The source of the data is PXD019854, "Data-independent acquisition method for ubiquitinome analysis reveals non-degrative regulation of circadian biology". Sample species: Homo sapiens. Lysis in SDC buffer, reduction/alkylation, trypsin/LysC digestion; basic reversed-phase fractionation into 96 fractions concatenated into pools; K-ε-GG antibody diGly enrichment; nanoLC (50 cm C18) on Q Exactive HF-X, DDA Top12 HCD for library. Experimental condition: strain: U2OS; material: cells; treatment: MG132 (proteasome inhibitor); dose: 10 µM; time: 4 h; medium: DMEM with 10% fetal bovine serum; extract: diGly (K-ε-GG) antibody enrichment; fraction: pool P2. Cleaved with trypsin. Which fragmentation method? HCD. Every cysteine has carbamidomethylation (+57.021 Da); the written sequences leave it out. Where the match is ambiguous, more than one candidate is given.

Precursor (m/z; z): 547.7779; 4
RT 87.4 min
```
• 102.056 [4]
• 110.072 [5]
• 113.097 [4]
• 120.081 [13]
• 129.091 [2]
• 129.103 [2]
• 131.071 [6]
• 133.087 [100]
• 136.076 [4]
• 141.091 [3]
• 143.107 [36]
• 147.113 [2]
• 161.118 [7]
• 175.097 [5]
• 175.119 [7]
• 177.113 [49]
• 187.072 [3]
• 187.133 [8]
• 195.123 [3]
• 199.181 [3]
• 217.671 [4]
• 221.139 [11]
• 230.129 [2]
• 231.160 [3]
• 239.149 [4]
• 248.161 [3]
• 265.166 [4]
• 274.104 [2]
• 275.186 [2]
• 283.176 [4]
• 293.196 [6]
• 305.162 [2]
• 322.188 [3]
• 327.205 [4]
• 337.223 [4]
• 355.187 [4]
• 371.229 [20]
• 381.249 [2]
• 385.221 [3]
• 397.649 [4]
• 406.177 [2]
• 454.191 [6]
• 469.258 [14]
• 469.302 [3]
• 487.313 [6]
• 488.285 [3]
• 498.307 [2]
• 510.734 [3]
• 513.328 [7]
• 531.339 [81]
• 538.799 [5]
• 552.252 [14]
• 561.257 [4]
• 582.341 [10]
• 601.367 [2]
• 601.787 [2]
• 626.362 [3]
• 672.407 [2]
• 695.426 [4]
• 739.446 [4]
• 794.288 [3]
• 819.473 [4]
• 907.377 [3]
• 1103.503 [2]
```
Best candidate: CHEHTEILTVSGELLFFR
P(correct): 0.99
Could also be: -
Chemical formula: C98H150N26O29S
Monoisotopic mass: 2187.0783 Da
Precursor mass error: +1.9 ppm
Explained intensity: 19%
Bonds covered: 9 of 17
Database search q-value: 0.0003
Taxon: Homo sapiens
Measured neutral mass: 2187.082 Da
Order not shown by the fragments: C1-E6, V10-E13
Peak annotations:
immonium E	102.056
immonium H	110.072
immonium F	120.081
y1	175.119
y2-NH3	305.162
y2	322.188
b6^2	397.649
b7^2	454.191
y3	469.258
b8^2	510.734
b9-H2O^2	552.252
b9^2	561.257
y4	582.341
b10-H2O^2	601.787
y5	695.426
b6	794.288
b7	907.377
b9-H2O	1103.503